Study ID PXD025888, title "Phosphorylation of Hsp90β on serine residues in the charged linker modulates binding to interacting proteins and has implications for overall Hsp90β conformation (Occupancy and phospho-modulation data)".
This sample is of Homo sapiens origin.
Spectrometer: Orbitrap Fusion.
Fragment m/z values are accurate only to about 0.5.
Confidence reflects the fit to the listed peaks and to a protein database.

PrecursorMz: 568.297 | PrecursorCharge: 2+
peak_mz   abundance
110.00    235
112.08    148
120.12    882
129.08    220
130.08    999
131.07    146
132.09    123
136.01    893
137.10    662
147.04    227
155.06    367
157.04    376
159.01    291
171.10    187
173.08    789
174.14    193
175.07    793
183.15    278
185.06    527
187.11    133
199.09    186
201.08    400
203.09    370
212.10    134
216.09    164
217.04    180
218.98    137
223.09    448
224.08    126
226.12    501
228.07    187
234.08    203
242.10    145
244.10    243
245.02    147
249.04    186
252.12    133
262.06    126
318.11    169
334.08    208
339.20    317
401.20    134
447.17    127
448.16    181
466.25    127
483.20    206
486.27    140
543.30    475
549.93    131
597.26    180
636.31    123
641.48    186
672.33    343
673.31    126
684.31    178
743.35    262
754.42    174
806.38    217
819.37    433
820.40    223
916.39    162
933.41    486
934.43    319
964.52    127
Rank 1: TTNFEGFLAK[+8.0142] 99%
Formula: C46[13C]6H78N10[15N]2O16; Calculated monoisotopic mass: 1134.5801 Da; Backbone bonds with an ion: 8 of 9; Protein: Vacuolar protein sorting-associated protein 53 homolog (VPS53, Q5VIR6); Organism: Homo sapiens; Residues whose order the peaks leave open: none
Peaks accounted for: 120.12 -> immonium F | 155.06 -> y1 | 175.07 -> a2 | 185.06 -> b2-H2O | 203.09 -> b2 | 226.12 -> y2 | 339.20 -> y3 | 447.17 -> b4-NH3 | 486.27 -> y4 | 543.30 -> y5 | 672.33 -> y6 | 673.31 -> y6 iso1 | 819.37 -> y7 | 820.40 -> y7 iso1 | 916.39 -> y8-NH3 | 933.41 -> y8 | 934.43 -> y8 iso1